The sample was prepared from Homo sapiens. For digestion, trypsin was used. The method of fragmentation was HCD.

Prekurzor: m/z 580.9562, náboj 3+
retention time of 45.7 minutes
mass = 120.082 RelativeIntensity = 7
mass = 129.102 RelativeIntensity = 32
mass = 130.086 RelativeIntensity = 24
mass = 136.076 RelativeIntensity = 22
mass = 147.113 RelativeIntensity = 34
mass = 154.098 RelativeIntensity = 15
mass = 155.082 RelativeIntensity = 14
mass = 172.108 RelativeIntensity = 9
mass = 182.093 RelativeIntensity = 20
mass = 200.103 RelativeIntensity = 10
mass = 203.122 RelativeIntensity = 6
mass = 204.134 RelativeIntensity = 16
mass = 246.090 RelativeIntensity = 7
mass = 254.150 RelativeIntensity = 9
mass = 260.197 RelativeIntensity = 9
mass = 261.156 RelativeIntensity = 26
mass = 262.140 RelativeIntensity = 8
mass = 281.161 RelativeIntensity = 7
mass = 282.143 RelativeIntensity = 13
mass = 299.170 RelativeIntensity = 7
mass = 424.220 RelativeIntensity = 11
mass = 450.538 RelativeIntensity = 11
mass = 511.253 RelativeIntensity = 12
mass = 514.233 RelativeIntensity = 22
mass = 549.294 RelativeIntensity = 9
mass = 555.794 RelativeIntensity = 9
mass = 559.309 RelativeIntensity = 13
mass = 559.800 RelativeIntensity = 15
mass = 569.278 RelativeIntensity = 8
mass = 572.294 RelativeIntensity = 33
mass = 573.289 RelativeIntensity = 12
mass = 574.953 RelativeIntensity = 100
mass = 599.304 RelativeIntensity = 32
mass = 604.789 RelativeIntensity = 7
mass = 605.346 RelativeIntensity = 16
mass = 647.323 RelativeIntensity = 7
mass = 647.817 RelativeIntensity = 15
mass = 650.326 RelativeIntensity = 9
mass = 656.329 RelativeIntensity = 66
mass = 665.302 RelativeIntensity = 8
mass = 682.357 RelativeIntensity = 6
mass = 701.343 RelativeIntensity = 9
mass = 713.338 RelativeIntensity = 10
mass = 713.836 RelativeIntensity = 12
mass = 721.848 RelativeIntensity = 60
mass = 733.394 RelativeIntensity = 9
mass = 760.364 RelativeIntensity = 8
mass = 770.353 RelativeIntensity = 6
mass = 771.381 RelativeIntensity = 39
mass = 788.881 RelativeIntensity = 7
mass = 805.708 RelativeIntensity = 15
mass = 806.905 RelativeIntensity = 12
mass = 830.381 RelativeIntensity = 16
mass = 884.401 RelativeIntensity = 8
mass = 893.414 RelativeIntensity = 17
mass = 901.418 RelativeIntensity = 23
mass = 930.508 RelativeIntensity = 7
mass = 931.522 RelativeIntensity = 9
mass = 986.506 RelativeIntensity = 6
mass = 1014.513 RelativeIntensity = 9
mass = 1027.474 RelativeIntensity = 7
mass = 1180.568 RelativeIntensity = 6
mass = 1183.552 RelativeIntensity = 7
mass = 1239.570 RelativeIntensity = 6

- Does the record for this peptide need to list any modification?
  No.

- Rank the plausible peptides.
  QAVMNSALRQMSYGGK
Match confidence: 0.99

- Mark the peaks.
  129.102 [y1-H2O], 130.086 [y1-NH3], 136.076 [immonium Y], 147.113 [y1], 172.108 [a2], 182.093 [b2-H2O], 200.103 [b2], 204.134 [y2], 246.090 [int. MN], 261.156 [y3], 281.161 [b3-H2O], 282.143 [b3-NH3], 299.170 [b3], 424.220 [y4], 511.253 [y5], 555.794 [y10++], 574.953 [p-H2O+++], 599.304 [y11++], 647.323 [y12-H2O++], 647.817 [y12-NH3++], 650.326 [b12-H2O++], 656.329 [y12++], 713.338 [y13-NH3++], 713.836 [y13-NH3++ isotope], 721.848 [y13++], 760.364 [b14-H2O++], 770.353 [y7], 771.381 [y14++], 788.881 [b15-H2O++], 806.905 [y15++], 1180.568 [y11-NH3]